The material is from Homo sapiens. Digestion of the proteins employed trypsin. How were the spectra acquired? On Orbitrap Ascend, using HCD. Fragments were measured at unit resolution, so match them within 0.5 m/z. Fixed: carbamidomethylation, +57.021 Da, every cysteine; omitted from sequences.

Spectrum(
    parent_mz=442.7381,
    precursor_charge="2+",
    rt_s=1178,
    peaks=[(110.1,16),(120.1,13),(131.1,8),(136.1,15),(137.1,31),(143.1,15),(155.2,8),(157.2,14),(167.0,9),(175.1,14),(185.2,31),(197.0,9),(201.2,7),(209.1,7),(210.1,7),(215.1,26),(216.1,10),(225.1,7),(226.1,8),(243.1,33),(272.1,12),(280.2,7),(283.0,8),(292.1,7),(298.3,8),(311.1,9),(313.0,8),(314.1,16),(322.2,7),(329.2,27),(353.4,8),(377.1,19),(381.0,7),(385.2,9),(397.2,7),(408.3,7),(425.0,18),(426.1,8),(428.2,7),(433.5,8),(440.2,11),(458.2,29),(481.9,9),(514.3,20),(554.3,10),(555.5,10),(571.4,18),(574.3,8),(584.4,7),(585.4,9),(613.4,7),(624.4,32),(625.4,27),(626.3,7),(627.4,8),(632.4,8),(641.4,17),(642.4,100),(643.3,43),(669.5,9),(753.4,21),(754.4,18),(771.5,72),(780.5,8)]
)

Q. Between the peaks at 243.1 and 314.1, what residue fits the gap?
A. It works out to 71.0, which fits alanine (A) (residue mass 71.0).

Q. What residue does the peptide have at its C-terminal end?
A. R (arginine).

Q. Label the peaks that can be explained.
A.
- 167.0: y1-H2O
- 185.2: y1
- 215.1: a2
- 225.1: b2-H2O
- 243.1: b2
- 272.1: y2
- 311.1: y3-H2O
- 314.1: b3
- 329.2: y3
- 440.2: y4-H2O
- 458.2: y4
- 554.3: y5-NH3
- 571.4: y5
- 613.4: b6
- 642.4: y6
- 643.3: y6 M+1
- 753.4: y7-H2O
- 771.5: y7

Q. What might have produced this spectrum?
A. IEAIEGSR(+10) [0.99]